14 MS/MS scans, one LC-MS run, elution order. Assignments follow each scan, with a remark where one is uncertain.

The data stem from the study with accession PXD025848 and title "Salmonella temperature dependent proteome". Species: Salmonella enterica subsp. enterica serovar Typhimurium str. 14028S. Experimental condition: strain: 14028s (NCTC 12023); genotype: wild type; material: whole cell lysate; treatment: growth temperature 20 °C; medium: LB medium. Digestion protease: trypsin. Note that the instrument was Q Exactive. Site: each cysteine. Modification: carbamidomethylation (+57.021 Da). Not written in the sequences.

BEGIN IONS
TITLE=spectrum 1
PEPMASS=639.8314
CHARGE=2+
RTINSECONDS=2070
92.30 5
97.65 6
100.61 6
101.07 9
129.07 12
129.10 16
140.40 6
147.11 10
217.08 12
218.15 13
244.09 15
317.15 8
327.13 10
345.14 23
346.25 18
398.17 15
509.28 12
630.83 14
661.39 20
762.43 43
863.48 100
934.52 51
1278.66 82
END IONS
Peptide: AGDTATTSEVKAK (high)
Explained peaks:
y8: 863.48
prec: 1278.66
y9: 934.52
y7: 762.43
b4: 345.14
y6: 661.39
y3: 346.25
y1-18: 129.10
b3: 244.09
b5-18: 398.17
prec-18^2: 630.83
y2: 218.15
b2: 129.07
y10-18^2: 509.28
int. DT: 217.08
b4-18: 327.13
y1: 147.11
a2: 101.07
a4: 317.15

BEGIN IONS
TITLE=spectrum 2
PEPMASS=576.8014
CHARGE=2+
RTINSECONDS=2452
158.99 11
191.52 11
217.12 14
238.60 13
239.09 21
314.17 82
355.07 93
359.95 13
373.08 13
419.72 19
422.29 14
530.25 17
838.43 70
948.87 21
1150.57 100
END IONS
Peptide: unassigned

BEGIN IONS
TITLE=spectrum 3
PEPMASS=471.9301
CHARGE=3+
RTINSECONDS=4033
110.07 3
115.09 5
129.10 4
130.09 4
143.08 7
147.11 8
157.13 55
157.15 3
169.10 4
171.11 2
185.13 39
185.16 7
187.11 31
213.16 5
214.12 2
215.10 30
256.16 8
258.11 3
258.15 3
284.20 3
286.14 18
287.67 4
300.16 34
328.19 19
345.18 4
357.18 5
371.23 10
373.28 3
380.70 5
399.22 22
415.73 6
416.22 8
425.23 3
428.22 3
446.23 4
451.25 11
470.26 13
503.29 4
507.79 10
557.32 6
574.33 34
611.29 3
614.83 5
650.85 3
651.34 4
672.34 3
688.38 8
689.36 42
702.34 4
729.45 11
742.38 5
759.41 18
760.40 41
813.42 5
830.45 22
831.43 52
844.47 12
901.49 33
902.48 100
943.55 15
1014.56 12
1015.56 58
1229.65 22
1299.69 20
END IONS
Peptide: LADVLAAAN(+0.98)ARAEK (high)
Explained peaks:
y9: 902.48
y10: 1015.56
a2: 157.13
y8: 831.43
y6: 689.36
y7: 760.40
b2: 185.13
b3: 300.16
y5: 574.33
int. DV-28: 187.11
int. DV: 215.10
b4: 399.22
y12: 1229.65
int. DVL: 328.19
int. ADV: 286.14
a4: 371.23
y8^2: 416.22
int. LAA: 256.16
y1: 147.11
int. AA: 143.08
int. VL-28: 185.16
int. VL: 213.16
y7^2: 380.70
y8-18: 813.42
int. AA-28: 115.09
y4: 503.29
y1-18: 129.10
y1-17: 130.09
y5^2: 287.67
y6^2: 345.18
y13^2: 650.85
y2-18: 258.15
y6-17: 672.34
int. AAN(+0.98): 258.11
int. VLA: 284.20
int. AAA: 214.12

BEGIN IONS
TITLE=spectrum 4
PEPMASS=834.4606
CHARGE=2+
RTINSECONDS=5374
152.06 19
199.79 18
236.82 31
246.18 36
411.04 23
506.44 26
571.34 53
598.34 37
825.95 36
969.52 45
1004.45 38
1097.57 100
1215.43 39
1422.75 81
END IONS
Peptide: (+43.01)-GRILDNGTVQPLDVK (very low)
Explained peaks:
b10: 1097.57
b13: 1422.75
y5: 571.34
b9: 969.52
b5: 598.34
y2: 246.18
prec-17^2: 825.95

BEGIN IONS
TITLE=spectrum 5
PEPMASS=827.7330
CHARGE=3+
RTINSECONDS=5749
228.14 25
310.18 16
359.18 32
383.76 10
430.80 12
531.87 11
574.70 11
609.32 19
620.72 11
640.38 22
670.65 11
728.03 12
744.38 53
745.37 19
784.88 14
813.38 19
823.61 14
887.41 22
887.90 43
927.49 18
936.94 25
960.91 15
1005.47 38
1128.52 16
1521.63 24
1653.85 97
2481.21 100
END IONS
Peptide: (+43.01)-ALMIHVGGDNMSDQPKPLGGGGMR (very low)
Explained peaks:
y8: 744.38
y20^2: 1005.47
b3: 359.18
b2: 228.14
y19^2: 936.94
y18^2: 887.41
b5: 609.32

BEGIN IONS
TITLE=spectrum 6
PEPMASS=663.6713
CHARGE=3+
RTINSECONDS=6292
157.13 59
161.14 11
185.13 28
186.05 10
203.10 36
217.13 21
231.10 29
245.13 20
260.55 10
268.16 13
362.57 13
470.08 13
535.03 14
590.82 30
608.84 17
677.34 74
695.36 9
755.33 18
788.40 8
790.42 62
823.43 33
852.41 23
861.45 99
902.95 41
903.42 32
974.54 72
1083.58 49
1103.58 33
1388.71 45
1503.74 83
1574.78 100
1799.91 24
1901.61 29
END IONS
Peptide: ALTEAN(+0.98)GDIELAIENMRK (fairly high)
Explained peaks:
y14: 1574.78
y7: 861.45
y13: 1503.74
y5: 677.34
y8: 974.54
y6: 790.42
a2: 157.13
y12: 1388.71
y16^2: 902.95
int. TE-28: 203.10
y9: 1103.58
int. TE: 231.10
b2: 185.13
y15^2: 852.41
b8-18: 755.33
y10^2: 608.84
b3-18: 268.16

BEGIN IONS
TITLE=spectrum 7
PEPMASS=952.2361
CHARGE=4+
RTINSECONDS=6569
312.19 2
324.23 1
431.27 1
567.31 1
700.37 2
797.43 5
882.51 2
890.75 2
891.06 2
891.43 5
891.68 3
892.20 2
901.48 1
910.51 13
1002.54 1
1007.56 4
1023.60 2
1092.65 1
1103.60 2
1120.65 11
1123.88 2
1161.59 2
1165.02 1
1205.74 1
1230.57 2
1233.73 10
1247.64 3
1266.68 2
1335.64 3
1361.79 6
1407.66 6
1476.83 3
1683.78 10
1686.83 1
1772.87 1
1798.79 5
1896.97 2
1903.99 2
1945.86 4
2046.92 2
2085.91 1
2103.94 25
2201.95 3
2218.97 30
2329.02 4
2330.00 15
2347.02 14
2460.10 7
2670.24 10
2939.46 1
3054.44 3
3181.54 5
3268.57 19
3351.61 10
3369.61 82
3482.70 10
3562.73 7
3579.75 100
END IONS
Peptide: LIPITSQNRIPLLQN(+0.98)GTFDFECGSTTNNLERQK (low) / LLPITSQNRIPLLQN(+0.98)GTFDFECGSTTNNLERQK (low)
These differ only by I and L, which have the same mass.
Explained peaks under the best match:
y31: 3579.75
y29: 3369.61
y19: 2218.97
y18: 2103.94
y28: 3268.57
y20-17: 2330.00
y20: 2347.02
y30: 3482.70
y29-18: 3351.61
y14: 1683.78
b11: 1233.73
y23: 2670.24
y31-17: 3562.73
y21: 2460.10
y12: 1407.66
y15: 1798.79
y27: 3181.54
y20-18: 2329.02
y16: 1945.86
y11: 1247.64
y23^2: 1335.64
y19-17: 2201.95
int. PIT: 312.19
y23^3: 890.75
y9: 1103.60
y21^2: 1230.57
y17: 2046.92
b9: 1023.60
y29^3: 1123.88
a11: 1205.74
y25: 2939.46
y18-18: 2085.91
b3: 324.23
y20-18^2: 1165.02
y3: 431.27
y7: 901.48
y8: 1002.54
int. PLLQN(+0.98): 567.31

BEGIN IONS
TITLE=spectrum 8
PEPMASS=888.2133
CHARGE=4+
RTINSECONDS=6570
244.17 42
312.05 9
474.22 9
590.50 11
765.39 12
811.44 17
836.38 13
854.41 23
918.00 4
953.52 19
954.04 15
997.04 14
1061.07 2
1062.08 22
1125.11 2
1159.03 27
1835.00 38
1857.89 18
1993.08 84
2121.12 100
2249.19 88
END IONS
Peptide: FAN(+0.98)GTQAQQLAAVQQSATINQAWQTLRHPLTR (low)
Explained peaks:
y18: 2121.12
y19: 2249.19
y17: 1993.08
y15: 1835.00
y16^2: 953.52
y17^2: 997.04
y15^2: 918.00
y18^2: 1061.07
y19^2: 1125.11

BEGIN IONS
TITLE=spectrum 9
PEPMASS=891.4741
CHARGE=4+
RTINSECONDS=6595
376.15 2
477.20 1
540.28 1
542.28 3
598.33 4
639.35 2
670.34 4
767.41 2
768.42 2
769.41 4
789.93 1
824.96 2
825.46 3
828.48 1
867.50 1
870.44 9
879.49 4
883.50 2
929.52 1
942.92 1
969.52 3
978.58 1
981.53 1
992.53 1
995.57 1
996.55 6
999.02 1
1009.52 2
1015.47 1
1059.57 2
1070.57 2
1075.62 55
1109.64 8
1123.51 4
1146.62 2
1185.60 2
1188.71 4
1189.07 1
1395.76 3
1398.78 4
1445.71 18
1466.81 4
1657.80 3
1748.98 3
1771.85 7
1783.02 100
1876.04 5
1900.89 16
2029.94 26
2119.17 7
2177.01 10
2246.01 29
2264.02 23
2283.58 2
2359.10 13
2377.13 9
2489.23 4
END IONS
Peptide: NRVIN(+0.98)GIVELPKDQAVQLEPYDTVTVQGFYR (medium) / N(+0.98)RVINGIVELPKDQAVQLEPYDTVTVQGFYR (very low)
Too few site-determining ions to place the modification firmly.
Explained peaks under the best match:
y12: 1445.71
y7: 870.44
b10: 1109.64
b9: 996.55
b17: 1876.04
y6: 769.41
b5: 598.33
y5: 670.34
y4: 542.28
b15^2+i: 825.46
y8: 969.52
y10: 1185.60
y9: 1070.57
b15^2: 824.96
b19^2: 1059.57
b8: 867.50
b17-18^2: 929.52

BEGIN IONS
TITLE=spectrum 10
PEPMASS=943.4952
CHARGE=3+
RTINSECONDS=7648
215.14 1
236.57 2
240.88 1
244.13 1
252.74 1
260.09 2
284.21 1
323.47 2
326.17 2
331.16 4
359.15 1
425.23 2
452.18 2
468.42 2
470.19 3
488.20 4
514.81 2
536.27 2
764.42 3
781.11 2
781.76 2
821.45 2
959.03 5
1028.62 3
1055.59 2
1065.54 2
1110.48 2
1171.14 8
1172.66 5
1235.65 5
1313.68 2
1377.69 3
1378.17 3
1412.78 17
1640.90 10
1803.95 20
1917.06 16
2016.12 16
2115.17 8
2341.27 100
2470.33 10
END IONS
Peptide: SN(+0.98)GVEPEVVLYLDTPADAATVRELLR (fairly high)
Explained peaks:
y21: 2341.27
y16: 1803.95
y13: 1412.78
y18: 2016.12
y17: 1917.06
y22: 2470.33
y15: 1640.90
y19: 2115.17
y21^2: 1171.14
y22^2: 1235.65
y17^2: 959.03
a4: 331.16
b5: 488.20
b5-18: 470.19
y9: 1028.62
y14^2: 764.42
y9^2: 514.81
int. VEP: 326.17
b3: 260.09
b4: 359.15
int. AAT: 244.13

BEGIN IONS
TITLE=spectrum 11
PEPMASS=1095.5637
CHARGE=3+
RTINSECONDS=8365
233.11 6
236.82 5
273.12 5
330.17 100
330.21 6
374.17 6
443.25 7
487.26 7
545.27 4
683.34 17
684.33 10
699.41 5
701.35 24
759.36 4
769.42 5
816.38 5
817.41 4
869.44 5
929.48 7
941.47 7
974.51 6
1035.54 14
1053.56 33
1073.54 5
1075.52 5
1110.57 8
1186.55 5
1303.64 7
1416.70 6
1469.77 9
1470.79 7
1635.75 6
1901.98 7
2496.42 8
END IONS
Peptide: TIATENAPAAIGPYVQGVDLGSMVITSGQIPVD (fairly high)
Explained peaks:
y3: 330.17
b11: 1053.56
b7: 701.35
b7-18: 683.34
b11-18: 1035.54
b7-17: 684.33
b15: 1469.77
b12: 1110.57
y9: 929.48
y13: 1303.64
y4: 443.25
y2: 233.11
int. TSGQ: 374.17
int. SGQ: 273.12
b9: 869.44
int. PYVQG: 545.27

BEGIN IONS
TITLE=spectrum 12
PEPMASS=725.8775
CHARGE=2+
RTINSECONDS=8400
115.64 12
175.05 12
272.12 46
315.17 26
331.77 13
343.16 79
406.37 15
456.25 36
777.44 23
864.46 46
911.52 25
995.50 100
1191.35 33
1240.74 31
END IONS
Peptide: (+43.01)-IDAIMSSLSITEK (low)
Explained peaks:
y9: 995.50
b3: 343.16
b2: 272.12
y8: 864.46
b4: 456.25
a3: 315.17
y7: 777.44

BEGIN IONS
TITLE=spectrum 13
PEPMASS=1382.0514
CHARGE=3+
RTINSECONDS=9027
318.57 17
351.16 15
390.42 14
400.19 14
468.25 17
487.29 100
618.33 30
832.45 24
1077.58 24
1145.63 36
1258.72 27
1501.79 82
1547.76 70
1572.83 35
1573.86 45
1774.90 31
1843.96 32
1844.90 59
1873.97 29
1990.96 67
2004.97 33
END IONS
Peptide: LIDGTVFDSSVARGEPAEFPVN(+0.98)GVIAGWIEALTLMPVGSK (low)
Explained peaks:
y5: 487.29
y14: 1501.79
b15: 1547.76
b18: 1844.90
y11: 1145.63
y15: 1572.83
y6: 618.33
y12: 1258.72
y8: 832.45
int. PVN(+0.98)GV: 468.25

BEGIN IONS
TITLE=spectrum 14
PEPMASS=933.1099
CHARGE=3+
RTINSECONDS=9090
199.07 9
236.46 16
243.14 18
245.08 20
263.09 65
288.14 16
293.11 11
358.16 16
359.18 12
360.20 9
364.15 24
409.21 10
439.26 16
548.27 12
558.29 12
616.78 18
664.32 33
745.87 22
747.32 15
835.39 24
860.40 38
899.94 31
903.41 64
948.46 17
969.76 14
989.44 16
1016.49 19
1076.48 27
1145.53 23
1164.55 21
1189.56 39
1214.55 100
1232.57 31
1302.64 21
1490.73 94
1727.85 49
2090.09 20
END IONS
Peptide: (+43.01)-IKASDESELESLLDATAYEALLEDE (very low)
Explained peaks:
b11-18: 1214.55
y2: 263.09
b8: 903.41
b16-18: 1727.85
b12-18^2: 664.32
b17-18^2: 899.94
b11: 1232.57
int. AYE: 364.15
b10: 1145.53
y2-18: 245.08
b9: 1016.49
b11^2: 616.78
int. EL: 243.14
b5: 558.29
int. YE: 293.11